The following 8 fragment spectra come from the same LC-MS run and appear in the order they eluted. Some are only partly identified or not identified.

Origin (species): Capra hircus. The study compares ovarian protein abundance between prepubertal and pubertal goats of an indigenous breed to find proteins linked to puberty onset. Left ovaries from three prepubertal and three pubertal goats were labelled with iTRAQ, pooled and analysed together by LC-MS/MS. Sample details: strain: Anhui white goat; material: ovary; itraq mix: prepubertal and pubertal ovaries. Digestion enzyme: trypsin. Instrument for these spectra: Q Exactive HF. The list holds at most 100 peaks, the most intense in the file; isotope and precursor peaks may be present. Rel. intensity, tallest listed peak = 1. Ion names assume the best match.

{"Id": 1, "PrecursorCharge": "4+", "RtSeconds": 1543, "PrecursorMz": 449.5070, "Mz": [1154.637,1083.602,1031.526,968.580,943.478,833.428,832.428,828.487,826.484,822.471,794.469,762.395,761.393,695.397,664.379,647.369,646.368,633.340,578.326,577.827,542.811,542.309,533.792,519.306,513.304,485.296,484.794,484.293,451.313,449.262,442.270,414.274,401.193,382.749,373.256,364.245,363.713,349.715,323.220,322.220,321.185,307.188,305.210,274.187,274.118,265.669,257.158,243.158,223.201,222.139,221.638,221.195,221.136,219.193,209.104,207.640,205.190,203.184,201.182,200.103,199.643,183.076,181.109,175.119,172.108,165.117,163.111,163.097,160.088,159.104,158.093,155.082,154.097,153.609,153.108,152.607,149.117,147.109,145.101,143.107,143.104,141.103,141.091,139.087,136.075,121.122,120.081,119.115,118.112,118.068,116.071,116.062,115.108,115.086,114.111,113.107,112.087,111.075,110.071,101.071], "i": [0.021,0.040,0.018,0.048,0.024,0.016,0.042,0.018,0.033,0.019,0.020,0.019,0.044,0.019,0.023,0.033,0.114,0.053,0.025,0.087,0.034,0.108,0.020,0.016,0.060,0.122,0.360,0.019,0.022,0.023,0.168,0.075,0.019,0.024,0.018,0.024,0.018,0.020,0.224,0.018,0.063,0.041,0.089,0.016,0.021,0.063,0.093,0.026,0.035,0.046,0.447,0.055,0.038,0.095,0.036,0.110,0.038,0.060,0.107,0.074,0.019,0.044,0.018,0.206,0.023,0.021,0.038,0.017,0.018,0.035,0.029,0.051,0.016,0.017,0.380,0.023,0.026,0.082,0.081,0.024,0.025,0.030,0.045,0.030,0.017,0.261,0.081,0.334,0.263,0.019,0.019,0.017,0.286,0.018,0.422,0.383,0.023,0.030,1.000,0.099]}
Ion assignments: none made
Peptide: no peptide assigned

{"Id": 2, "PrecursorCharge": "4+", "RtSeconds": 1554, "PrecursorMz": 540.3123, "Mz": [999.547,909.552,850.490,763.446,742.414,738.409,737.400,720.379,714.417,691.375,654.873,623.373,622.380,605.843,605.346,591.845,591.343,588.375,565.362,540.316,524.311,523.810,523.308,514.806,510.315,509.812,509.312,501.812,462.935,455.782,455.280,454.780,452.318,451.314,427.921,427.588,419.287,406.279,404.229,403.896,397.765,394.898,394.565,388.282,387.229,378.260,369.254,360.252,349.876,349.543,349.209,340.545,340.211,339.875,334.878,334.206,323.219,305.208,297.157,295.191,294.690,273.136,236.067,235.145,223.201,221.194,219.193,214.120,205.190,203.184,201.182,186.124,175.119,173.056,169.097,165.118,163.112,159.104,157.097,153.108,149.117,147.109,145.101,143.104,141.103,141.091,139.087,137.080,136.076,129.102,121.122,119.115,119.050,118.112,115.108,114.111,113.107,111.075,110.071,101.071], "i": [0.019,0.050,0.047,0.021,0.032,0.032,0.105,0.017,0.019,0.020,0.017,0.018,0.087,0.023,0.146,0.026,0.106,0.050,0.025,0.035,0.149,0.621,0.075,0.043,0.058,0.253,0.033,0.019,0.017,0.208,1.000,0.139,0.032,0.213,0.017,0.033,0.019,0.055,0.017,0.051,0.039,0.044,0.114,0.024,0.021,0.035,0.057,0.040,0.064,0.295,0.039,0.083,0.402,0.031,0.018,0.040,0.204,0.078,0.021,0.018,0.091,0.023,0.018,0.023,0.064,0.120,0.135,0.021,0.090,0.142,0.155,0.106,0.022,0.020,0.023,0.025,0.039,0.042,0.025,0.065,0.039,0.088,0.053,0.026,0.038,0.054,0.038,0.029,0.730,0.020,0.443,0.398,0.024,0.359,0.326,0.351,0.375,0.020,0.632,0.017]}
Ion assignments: imm(H) 110.07, imm(H)+i 111.08, tag reporter 113.11, tag reporter 114.11, tag reporter 115.11, tag reporter 118.11, tag reporter 119.12, tag reporter 121.12, imm(Y) 136.08, imm(Y)+i 137.08, int(GD) 173.06, intact tag 305.21, b4^3 349.54, b4^3+i 349.88, b1^2 369.25, b2^2 397.77, b5^3 403.90, b5^3+i 404.23, y1 451.31, y1+i 452.32, b3^2 455.28, b3^2+i 455.78, b4-H2O^2 514.81, b4^2 523.81, b4^2+i 524.31, y2 565.36, b5^2 605.35, b5^2+i 605.84, y3 622.38, b6^2 654.87, y4-NH3 720.38, y4 737.40, y4+i 738.41, y5 850.49, b3 909.55
Peptide: (itraq8)-K(itraq8)GDHYVLN(deam)GNK(itraq8), 90%
Molecular formula: C75[13C]21H156N25[15N]3O27

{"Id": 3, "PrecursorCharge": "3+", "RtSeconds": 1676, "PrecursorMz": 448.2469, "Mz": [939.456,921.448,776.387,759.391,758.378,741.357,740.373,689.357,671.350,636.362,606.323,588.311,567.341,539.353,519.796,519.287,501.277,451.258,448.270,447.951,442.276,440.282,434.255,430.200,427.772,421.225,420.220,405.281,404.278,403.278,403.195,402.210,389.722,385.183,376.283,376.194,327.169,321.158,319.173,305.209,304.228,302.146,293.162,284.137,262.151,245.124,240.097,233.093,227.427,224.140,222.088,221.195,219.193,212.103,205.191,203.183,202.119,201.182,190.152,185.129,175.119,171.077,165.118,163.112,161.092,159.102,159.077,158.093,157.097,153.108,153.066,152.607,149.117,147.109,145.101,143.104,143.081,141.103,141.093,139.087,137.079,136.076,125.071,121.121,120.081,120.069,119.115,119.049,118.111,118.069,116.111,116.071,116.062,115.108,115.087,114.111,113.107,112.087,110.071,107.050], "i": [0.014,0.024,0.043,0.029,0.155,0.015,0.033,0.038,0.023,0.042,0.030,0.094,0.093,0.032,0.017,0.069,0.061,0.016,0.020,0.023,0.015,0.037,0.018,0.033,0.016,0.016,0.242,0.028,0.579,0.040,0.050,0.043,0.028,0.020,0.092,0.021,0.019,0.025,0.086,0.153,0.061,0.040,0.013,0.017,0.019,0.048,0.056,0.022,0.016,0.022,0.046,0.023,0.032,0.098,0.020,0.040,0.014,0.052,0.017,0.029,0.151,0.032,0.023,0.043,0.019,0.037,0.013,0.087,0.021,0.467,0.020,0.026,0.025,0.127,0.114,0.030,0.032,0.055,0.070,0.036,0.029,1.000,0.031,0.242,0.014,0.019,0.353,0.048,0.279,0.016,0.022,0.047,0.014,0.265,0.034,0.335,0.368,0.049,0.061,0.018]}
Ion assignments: none made
Peptide: unassigned

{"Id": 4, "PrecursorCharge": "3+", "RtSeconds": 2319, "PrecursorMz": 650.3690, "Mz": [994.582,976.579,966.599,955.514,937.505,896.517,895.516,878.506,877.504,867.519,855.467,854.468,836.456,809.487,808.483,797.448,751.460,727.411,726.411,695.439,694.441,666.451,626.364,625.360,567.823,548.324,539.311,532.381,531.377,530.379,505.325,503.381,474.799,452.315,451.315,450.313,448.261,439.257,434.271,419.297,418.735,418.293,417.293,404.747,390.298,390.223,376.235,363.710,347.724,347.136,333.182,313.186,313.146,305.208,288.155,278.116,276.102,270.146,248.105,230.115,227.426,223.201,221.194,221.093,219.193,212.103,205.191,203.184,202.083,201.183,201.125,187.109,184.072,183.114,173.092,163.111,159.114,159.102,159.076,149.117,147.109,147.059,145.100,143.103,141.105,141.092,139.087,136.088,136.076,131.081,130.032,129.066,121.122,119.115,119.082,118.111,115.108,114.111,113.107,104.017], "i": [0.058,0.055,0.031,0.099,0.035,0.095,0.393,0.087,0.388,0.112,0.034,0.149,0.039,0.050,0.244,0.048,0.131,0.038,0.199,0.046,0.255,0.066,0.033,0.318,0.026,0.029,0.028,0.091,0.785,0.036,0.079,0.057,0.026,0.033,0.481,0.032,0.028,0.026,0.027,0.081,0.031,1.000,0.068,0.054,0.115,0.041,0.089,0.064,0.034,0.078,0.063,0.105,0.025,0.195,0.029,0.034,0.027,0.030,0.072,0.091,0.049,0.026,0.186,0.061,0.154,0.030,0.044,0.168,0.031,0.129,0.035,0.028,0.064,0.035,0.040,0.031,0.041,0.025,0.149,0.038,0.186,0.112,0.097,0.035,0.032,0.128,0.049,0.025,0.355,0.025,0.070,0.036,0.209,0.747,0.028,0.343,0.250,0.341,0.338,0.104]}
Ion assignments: tag reporter 113.11, tag reporter 114.11, tag reporter 115.11, tag reporter 118.11, tag reporter 119.12, tag reporter 121.12, int(GA) 129.07, int(TG-CO) 131.08, imm(Y) 136.08, int(TG) 159.08, int(AT) 173.09, int(GGS-H2O) 184.07, int(SV) 187.11, int(GGS) 202.08, int(TGA-H2O) 212.10, int(YG) 221.09, int(TGA) 230.12, int(TC(pam)-CO) 248.11, int(SVT-H2O) 270.15, int(TC(pam)) 276.10, int(SVT) 288.16, intact tag 305.21, y2^2 313.19, int(ATC(pam)) 347.14, y3^2 363.71, y4-H2O^2 390.22, a1 390.30, b1 418.29, y5-H2O^2 418.74, b1+i 419.30, y1 451.32, y1+i 452.32, a2 503.38, b2 531.38, b2+i 532.38, y2 625.36, y2+i 626.36, a3 666.45, b3 694.44, b3+i 695.44, y3 726.41, y3+i 727.41, b4 751.46, y4 797.45, b5 808.48, b5+i 809.49, y5-H2O 836.46, y5 854.47, y5+i 855.47, a6 867.52, b6-H2O 877.50, b6-H2O+i 878.51, b6 895.52, b6+i 896.52, y6-H2O 937.51, y6 955.51, b7-H2O 976.58, b7 994.58
Peptide: (itraq8)-IIYGGSVTGATC(pam)K(itraq8), 90%
Molecular formula: C72[13C]14H145N21[15N]2O25S; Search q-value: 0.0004

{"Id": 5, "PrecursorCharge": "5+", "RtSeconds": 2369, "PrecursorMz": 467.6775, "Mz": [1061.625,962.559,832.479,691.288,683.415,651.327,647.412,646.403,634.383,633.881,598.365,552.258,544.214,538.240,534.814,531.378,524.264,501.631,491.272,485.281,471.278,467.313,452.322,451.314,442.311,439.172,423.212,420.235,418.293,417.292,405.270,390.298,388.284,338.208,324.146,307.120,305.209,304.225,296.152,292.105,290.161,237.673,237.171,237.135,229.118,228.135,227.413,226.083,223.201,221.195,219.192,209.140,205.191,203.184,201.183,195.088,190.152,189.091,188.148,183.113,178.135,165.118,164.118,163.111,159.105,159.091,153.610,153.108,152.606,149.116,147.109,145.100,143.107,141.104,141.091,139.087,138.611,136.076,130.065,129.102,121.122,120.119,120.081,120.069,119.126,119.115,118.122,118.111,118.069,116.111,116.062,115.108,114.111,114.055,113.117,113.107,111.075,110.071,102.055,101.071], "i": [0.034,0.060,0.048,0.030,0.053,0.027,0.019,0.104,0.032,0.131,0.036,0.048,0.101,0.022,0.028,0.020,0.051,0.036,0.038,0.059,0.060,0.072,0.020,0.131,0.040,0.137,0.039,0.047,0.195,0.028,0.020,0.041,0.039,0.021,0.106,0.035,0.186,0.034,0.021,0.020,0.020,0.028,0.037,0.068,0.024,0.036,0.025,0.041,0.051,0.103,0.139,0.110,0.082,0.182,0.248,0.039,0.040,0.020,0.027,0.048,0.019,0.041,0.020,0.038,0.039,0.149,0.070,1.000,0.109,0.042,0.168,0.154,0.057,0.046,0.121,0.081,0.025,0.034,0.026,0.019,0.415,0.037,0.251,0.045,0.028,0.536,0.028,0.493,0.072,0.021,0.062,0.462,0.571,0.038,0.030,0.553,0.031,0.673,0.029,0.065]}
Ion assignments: imm(H) 110.07, imm(H)+i 111.08, tag reporter 113.11, tag reporter 113.12, tag reporter 114.11, tag reporter 115.11, tag reporter 116.11, tag reporter 118.11, tag reporter 118.12, tag reporter 119.12, tag reporter 120.12, tag reporter 121.12, imm(W) 159.09, intact tag 305.21, a1 390.30, b1 418.29, int(WHV) 423.21, int(DWH) 439.17, y2^2 442.31, y1 451.31, y8^3 501.63, b2 531.38, int(DWHV) 538.24, y5^2 598.37, y6^2 633.88, y6^2+i 634.38, b3 646.40, b3+i 647.41, y7^2 683.42, b4 832.48
Peptide: (itraq8)-ILDWHVANT(-h2o)DK(itraq8)K(itraq8), 50% or (itraq8)-ILDWHVANTD(-h2o)K(itraq8)K(itraq8), 25%

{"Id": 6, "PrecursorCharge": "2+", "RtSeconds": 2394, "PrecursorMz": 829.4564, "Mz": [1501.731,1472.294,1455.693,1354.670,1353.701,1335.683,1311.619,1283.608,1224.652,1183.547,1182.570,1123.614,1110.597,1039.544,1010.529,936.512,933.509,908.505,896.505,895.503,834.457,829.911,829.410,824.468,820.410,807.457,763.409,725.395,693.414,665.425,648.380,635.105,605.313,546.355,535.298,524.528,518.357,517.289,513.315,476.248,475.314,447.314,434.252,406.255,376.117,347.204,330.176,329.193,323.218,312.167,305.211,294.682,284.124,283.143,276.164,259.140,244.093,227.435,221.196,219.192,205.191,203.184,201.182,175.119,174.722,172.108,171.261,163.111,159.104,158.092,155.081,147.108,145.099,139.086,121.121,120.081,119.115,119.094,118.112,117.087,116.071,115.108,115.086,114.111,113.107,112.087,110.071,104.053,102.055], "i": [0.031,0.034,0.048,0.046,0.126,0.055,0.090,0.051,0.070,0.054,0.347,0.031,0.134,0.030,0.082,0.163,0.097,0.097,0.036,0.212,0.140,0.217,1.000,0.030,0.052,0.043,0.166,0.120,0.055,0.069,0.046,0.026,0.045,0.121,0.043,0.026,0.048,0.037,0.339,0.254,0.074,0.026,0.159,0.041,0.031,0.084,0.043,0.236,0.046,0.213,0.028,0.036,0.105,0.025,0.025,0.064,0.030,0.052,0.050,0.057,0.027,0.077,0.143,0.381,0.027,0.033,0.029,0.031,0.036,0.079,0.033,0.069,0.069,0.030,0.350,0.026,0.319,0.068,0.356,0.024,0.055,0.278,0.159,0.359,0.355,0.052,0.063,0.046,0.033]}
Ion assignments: imm(E) 102.06, imm(R-NH3) 112.09, tag reporter 113.11, tag reporter 114.11, tag reporter 115.11, tag reporter 118.11, tag reporter 119.12, tag reporter 121.12, int(PG) 155.08, y1-NH3 158.09, y1 175.12, int(PN(deam)A) 284.12, intact tag 305.21, y3-NH3 312.17, y3 329.19, a1 406.26, b1 434.25, y5 513.32, b2-H2O 517.29, b2 535.30, b3 648.38, y7 725.40, b4 763.41, y8 824.47, b5 834.46, y9 895.50, y9+i 896.51, b6 933.51, y10 1010.53, y11 1123.61, y12 1224.65
Peptide: (itraq8)-ETIDAVPN(deam)AIPGR, 99%
Molecular formula: C65[13C]7H120N19[15N]O24; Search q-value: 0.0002

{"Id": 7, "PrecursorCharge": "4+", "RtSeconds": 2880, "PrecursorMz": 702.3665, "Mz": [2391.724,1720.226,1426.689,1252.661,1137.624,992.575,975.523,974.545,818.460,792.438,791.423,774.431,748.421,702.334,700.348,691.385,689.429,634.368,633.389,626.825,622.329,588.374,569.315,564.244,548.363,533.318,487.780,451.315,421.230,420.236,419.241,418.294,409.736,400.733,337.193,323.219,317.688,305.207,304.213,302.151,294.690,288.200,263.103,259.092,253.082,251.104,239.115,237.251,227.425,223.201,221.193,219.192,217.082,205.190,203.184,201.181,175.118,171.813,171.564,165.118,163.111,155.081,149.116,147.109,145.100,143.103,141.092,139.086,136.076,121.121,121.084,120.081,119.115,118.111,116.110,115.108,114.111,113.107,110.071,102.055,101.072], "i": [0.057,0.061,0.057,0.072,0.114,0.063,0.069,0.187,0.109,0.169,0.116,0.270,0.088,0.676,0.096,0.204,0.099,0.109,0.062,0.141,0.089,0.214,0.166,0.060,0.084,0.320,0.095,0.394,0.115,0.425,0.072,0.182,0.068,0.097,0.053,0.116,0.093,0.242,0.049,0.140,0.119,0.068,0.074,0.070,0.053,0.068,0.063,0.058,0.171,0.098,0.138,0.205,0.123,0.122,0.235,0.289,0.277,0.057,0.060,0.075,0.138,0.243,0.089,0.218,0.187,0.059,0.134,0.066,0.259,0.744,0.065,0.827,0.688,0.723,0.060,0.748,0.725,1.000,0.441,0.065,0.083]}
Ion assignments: imm(E) 102.06, imm(H) 110.07, tag reporter 113.11, tag reporter 114.11, tag reporter 115.11, tag reporter 116.11, tag reporter 118.11, tag reporter 119.12, tag reporter 121.12, imm(Y) 136.08, int(PG) 155.08, int(FN(deam)) 263.10, y2^2 294.69, y4-H2O^2 400.73, y4^2 409.74, b1 420.24, y1 451.32, y6^2 487.78, b2 533.32, int(PGFFN(deam)) 564.24, y7^2 569.32, y2 588.37, y8^2 626.83, b3 634.37, y3 689.43, b4 691.39, y9^2 700.35, b5-H2O 774.43, b5 792.44, y4 818.46, y6 974.55, y7 1137.62, y8 1252.66
Peptide: (itraq8)-DITGTLSNPGFFN(deam)YGVETHK(itraq8), 90%
Molecular formula: C113[13C]14H192N30[15N]2O39

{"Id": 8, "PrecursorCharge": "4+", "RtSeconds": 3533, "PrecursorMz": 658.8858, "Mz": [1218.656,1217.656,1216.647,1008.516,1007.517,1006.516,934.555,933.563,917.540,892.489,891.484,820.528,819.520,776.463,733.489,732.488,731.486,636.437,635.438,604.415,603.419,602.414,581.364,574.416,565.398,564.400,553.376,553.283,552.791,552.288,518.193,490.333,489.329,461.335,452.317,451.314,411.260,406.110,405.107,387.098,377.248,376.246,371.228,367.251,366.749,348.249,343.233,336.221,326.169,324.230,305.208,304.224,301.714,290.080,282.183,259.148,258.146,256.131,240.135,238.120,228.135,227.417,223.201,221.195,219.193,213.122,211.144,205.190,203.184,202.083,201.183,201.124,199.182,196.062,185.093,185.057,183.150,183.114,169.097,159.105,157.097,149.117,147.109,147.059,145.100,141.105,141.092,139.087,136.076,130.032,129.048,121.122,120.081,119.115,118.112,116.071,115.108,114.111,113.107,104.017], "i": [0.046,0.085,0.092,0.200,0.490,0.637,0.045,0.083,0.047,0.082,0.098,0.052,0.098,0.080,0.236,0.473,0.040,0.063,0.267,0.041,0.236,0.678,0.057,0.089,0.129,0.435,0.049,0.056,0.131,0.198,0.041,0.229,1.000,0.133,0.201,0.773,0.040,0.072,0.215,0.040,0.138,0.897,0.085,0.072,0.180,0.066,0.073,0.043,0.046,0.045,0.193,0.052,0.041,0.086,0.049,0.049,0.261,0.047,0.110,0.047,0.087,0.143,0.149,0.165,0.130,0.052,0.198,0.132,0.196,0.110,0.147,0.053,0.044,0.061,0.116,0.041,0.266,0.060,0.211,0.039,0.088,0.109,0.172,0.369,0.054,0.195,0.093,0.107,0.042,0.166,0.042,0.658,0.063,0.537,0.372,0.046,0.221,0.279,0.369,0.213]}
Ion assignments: tag reporter 113.11, tag reporter 114.11, tag reporter 115.11, tag reporter 118.11, tag reporter 119.12, tag reporter 121.12, int(SP-CO) 157.10, int(PA) 169.10, int(PL-CO) 183.15, int(SP) 185.09, int(LS) 201.12, int(NS) 202.08, int(PL) 211.14, int(LN) 228.14, int(LSG-H2O) 240.14, int(LSG) 258.15, int(LSG)+i 259.15, int(C(pam)D) 290.08, int(DPL) 326.17, a1 348.25, y4^2 366.75, y4^2+i 367.25, int(LLSG) 371.23, b1 376.25, b1+i 377.25, int(C(pam)DD) 405.11, int(C(pam)DD)+i 406.11, int(PLLS) 411.26, y1 451.31, y1+i 452.32, a2 461.34, b2 489.33, b2+i 490.33, y2 564.40, y2+i 565.40, a3 574.42, int(PLLSGL) 581.36, b3 602.41, b3+i 603.42, y3 635.44, y3+i 636.44, y4 732.49, y4+i 733.49, b4 776.46, y5 819.52, y5+i 820.53, b5 891.48, b5+i 892.49, y6 933.56, b6 1006.52, b6+i 1007.52, b6+2i 1008.52, b8 1216.65, b8+i 1217.66, b8+2i 1218.66
Peptide: (itraq8)-ALLC(pam)DDPLLSGLLNSPALK(itraq8), 90%
Molecular formula: C104[13C]14H202N28[15N]2O34S; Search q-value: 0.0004